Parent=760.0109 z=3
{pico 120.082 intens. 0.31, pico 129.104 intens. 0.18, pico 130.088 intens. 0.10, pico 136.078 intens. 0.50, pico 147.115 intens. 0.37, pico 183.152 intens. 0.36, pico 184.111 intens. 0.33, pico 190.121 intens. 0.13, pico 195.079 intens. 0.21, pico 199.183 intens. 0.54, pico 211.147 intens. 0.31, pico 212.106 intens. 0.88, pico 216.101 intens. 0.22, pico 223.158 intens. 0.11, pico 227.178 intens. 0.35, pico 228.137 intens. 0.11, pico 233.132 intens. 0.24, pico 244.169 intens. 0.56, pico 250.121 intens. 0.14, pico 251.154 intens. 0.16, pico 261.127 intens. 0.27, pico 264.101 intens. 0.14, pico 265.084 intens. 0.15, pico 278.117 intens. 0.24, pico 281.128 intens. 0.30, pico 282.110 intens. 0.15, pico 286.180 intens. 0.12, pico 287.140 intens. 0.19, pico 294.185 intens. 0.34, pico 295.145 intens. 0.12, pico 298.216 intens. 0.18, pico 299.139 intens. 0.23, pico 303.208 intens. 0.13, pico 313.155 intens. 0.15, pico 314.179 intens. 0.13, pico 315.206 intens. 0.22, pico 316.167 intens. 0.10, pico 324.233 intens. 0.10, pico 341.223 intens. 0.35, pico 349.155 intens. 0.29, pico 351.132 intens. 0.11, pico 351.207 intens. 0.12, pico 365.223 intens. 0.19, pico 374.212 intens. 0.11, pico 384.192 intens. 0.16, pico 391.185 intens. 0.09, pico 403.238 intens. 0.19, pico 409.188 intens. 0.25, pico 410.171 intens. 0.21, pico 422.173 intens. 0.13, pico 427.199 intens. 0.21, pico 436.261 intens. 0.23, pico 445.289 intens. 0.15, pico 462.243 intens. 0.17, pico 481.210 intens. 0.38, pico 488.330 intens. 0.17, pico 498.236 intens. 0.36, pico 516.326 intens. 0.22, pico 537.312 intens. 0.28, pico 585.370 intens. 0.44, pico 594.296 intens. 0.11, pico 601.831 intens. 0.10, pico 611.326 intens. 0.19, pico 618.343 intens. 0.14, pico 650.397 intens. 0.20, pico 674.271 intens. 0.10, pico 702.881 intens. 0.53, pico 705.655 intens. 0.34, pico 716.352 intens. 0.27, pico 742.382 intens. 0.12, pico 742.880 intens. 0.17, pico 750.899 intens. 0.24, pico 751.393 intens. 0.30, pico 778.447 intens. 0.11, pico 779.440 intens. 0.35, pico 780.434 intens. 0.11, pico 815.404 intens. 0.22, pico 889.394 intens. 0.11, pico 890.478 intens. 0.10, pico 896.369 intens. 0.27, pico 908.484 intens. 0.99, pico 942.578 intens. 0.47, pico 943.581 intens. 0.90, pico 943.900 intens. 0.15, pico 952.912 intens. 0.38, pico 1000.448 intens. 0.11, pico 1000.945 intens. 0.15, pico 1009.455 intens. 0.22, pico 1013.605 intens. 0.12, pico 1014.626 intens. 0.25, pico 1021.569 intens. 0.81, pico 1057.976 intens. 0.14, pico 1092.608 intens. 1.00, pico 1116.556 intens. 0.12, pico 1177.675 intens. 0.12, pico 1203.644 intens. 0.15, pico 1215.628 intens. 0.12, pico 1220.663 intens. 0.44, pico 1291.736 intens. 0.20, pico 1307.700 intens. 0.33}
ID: YPIISIEDGLDENDWEGFK + a calcium ion in place of two protons (+37.947 Da) (site open)
Estimated probability: 0.90
Protein match: Enolase (eno, A0A2R7ZY60)
Peak labels:
147.115 y(1)
294.185 y(2)
351.207 y(3)
391.185 y(6)++
674.271 y(11)++
896.369 y(15)++
952.912 y(16)++
1009.455 y(17)++
1057.976 y(18)++
705.655 y(18)+++
261.127 b(2)
374.212 b(3)
129.104 y(1)-H2O
130.088 y(1)-NH3
462.243 y(4)-H2O
943.900 y(16)-H2O++
1000.448 y(17)-H2O++
1000.945 y(17)-NH3++
233.132 a(2)
120.082 Imm-F
136.078 Imm-Y

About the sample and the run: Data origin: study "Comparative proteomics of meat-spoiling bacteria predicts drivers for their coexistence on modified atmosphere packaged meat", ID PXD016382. The sample: material: bacterial cells; medium: meat simulation medium; time: exponential growth phase. Enzyme used for proteolysis: trypsin. How were the spectra acquired? On Q Exactive HF-X, using HCD.